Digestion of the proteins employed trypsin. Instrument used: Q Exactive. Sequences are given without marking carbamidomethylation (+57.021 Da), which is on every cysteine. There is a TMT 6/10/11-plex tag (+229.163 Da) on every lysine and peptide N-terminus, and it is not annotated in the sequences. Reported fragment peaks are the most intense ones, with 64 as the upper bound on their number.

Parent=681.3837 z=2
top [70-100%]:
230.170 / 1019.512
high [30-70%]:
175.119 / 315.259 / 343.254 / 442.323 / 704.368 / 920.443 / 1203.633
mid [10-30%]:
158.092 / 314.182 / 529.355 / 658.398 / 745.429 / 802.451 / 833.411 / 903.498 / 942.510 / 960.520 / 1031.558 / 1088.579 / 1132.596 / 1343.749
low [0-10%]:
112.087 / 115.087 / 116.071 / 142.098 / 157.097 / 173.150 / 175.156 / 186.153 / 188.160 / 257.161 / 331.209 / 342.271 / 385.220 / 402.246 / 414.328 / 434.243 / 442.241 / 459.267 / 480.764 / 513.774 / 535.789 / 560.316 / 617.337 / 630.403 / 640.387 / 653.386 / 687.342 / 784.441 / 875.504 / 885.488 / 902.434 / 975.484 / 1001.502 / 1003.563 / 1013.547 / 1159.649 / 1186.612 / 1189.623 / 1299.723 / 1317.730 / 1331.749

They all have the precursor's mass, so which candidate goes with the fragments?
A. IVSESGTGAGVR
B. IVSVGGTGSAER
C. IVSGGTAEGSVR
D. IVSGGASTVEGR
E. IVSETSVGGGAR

The answer is A. Matched b and y ion counts: 20 for A, 7 for B, 8 for C, 7 for D and 9 for E.

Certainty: 0.99
Identified fragments:
175.119 → y1
331.209 → y3
402.246 → y4
459.267 → y5
560.316 → y6
617.337 → y7
704.368 → y8
833.411 → y9
920.443 → y10
1019.512 → y11
343.254 → b1
442.323 → b2
529.355 → b3
658.398 → b4
745.429 → b5
802.451 → b6
903.498 → b7
960.520 → b8
1031.558 → b9
1088.579 → b10
158.092 → y1-NH3
257.161 → y2-NH3
314.182 → y3-NH3
385.220 → y4-NH3
442.241 → y5-NH3
687.342 → y8-NH3
902.434 → y10-H2O
1001.502 → y11-H2O
640.387 → b4-H2O
784.441 → b6-H2O
885.488 → b7-H2O
942.510 → b8-H2O
1013.547 → b9-H2O
315.259 → a1
414.328 → a2
630.403 → a4
875.504 → a7
1003.563 → a9
157.097 → int. GV
112.087 → R-NH3 immonium
230.170 → intact tag